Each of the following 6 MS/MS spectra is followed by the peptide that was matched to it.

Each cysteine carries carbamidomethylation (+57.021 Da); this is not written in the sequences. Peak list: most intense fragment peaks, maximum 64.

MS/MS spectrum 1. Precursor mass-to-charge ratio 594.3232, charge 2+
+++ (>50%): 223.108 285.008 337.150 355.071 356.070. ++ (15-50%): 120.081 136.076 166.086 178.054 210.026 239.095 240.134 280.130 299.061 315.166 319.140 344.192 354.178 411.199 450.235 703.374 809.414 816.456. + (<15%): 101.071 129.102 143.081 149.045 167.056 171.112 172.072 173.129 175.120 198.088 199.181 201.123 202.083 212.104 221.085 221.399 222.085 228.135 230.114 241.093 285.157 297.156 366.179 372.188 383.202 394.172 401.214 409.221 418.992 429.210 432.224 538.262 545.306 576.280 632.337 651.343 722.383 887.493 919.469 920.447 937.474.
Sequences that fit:
#1 AASAALASAGLER (confidence 0.90)
Modified residues: none | Monoisotopic mass: 1186.6306 Da
Assignments:
b2: 143.08
y1: 175.12
b3-18: 212.10
b3: 230.11
a5: 344.19
b5-18: 354.18
b5: 372.19
y5: 545.31
y6: 632.34
y7: 703.37
y8: 816.46
y9: 887.49

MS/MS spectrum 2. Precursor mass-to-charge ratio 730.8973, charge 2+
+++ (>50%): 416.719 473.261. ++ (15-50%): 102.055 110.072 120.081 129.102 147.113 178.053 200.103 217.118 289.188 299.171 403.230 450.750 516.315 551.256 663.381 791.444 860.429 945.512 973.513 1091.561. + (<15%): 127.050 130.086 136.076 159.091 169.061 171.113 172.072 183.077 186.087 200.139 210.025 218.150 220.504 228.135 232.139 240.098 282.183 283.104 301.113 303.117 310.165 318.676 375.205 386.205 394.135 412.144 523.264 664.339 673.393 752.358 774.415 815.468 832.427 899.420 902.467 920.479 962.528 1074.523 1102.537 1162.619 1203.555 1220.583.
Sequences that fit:
#1 AQVAEFAASVAQLR (confidence 0.90)
Modified residues: none | Monoisotopic mass: 1459.7783 Da
Assignments:
E immonium: 102.06
F immonium: 120.08
b2-17: 183.08
b2: 200.10
b3: 299.17
internal-SVAQ: 386.21
y9-17^2: 473.26
y6: 673.39
y8: 815.47
y9-17: 945.51
y9: 962.53
y11: 1162.62

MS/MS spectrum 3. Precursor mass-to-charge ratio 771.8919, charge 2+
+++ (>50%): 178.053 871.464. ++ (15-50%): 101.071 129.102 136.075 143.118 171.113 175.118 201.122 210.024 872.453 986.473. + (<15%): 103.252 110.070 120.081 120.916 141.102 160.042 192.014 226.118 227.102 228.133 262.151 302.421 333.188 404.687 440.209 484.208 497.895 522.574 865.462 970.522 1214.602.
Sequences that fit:
#1 AVGTDIDPQALEASR (confidence 0.99)
Modified residues: none | Monoisotopic mass: 1541.7686 Da
Assignments:
Q immonium: 101.07
a2: 143.12
b2: 171.11
y1: 175.12
internal-PQ: 226.12
b3: 228.13
y2: 262.15
y3: 333.19
y8: 871.46
y11: 1214.60

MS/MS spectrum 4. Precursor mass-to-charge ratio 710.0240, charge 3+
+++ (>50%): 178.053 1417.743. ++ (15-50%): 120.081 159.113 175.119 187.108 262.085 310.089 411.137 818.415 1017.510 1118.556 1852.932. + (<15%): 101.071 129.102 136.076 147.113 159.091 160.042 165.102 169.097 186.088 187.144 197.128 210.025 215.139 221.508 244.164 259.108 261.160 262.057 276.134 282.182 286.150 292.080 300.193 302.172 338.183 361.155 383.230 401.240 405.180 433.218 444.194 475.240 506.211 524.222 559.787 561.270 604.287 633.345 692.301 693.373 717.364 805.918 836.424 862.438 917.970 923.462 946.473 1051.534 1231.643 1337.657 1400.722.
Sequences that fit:
#1 FQELESETLKSEEFQKR (confidence 0.99)
Modified residues: none | Monoisotopic mass: 2127.0484 Da
Assignments:
Q immonium: 101.07
F immonium: 120.08
y1: 175.12
b2-17: 259.11
b2: 276.13
b3: 405.18
y10^2: 633.35
y13^2: 805.92
y6-18: 818.42
y6: 836.42
y14^2: 862.44
y15-18^2: 917.97
y7: 923.46
y8: 1051.53
y15: 1852.93

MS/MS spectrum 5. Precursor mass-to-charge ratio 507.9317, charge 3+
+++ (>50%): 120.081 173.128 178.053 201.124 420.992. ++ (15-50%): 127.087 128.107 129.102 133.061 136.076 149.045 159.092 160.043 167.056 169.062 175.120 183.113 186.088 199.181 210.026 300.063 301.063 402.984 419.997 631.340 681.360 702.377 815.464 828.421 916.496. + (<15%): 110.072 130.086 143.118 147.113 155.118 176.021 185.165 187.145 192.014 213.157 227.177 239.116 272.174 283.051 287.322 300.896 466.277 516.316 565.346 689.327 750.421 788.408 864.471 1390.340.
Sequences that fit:
#1 LSGVDWNGQVYRK (confidence 0.99)
Modified residues: none | Monoisotopic mass: 1520.7736 Da
Assignments:
y1-18: 129.10
y1-17: 130.09
Y immonium: 136.08
y1: 147.11
W immonium: 159.09
a2: 173.13
b2-18: 183.11
b2: 201.12
y3: 466.28
y4: 565.35
y6: 750.42
y7: 864.47

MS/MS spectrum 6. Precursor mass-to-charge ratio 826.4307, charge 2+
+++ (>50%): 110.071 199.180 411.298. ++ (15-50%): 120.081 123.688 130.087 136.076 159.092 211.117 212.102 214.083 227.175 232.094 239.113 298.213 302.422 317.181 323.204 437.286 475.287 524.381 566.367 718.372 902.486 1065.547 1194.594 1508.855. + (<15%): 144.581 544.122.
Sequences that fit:
#1 SSGLLEYALGADAGSLK (confidence 0.90)
Modified residues: none | Monoisotopic mass: 1650.8465 Da
Assignments:
y1-17: 130.09
Y immonium: 136.08
b3-18: 214.08
b3: 232.09
y5: 475.29
y8: 718.37
y10: 902.49
y11: 1065.55
y12: 1194.59

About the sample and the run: Proteolysis was carried out with trypsin. Acquisition was done on Orbitrap Fusion. Fragment m/z values are singly charged equivalents where a charge could be assigned, and as recorded otherwise.